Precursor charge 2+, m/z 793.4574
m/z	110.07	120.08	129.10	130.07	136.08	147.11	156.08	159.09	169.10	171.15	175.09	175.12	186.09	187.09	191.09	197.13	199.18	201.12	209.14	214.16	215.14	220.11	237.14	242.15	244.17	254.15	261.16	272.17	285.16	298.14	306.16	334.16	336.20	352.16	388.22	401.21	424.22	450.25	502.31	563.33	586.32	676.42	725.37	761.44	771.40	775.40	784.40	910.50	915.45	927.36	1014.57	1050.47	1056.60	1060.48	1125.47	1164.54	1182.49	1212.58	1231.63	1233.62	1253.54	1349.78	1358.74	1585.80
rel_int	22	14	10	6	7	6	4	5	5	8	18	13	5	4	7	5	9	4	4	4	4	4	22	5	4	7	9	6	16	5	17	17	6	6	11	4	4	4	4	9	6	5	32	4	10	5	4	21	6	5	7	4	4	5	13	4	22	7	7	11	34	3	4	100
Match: VHVNLIPLNPTPGSK (secure, 99%)
Modified residues: none | Precursor error: +0.9 ppm | Backbone bonds with an ion: 8 of 14 | Protein: Probable dual-specificity RNA methyltransferase RlmN (rlmN, A0ABY3YYA1) | Protein positions: 309-323 | Measured neutral mass: 1584.900 Da | Order not fixed by the main ion series: V1-H2, P7-N9, P10-T11, P12-S14
Peak identities:
- b2+, 237.14
- Imm-H, 110.07
- y9+, 910.50
- y4+, 388.22
- y1-H2O+, 129.10
- b5+, 563.33
- y6+, 586.32
- b3+, 336.20
- y1+, 147.11
- b6+, 676.42
- a2+, 209.14
- b4+, 450.25
- y13+, 1349.78

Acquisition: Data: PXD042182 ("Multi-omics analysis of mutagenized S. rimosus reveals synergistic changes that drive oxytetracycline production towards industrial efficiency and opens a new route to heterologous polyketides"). Organism(s): Streptomyces rimosus subsp. rimosus. Conditions of this sample: material: cells. Cleavage enzyme: trypsin. Which instrument? Q Exactive HF. Fragment m/z values are singly charged equivalents where a charge could be assigned, and as recorded otherwise.